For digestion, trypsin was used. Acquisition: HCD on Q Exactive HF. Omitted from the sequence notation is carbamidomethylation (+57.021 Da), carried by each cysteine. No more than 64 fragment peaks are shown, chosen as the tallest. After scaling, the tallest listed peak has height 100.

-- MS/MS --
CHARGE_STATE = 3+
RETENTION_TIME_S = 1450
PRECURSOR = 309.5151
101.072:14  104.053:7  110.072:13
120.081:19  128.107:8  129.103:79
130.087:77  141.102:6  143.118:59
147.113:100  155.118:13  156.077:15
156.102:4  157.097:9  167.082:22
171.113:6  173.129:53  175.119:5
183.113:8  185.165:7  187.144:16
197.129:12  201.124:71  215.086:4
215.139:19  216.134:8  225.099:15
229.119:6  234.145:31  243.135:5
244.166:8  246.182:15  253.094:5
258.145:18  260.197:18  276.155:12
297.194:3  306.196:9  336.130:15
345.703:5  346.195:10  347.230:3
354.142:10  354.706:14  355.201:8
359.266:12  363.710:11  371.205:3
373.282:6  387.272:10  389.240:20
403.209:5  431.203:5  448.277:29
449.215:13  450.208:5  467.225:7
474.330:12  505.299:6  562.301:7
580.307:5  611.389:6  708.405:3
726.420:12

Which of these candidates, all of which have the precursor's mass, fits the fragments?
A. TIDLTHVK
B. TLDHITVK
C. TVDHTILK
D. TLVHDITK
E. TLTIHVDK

C

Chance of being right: 99%
Annotated peaks:
ion	m/z
imm(H)	110.072
y1-H2O	129.103
y1-NH3	130.087
y1	147.113
a2	173.129
b2-H2O	183.113
y3 2+	187.144
internal TI-H2O	197.129
b2	201.124
internal TI	215.139
internal DH-CO	225.099
internal DH	253.094
y2	260.197
y5-H2O 2+	297.194
y5 2+	306.196
internal DHT-H2O	336.130
internal DHT	354.142
y6-H2O 2+	354.706
y6-NH3 2+	355.201
y6 2+	363.710
y3	373.282
internal DHTI	467.225
y4	474.330
y5	611.389
y6-H2O	708.405
y6	726.420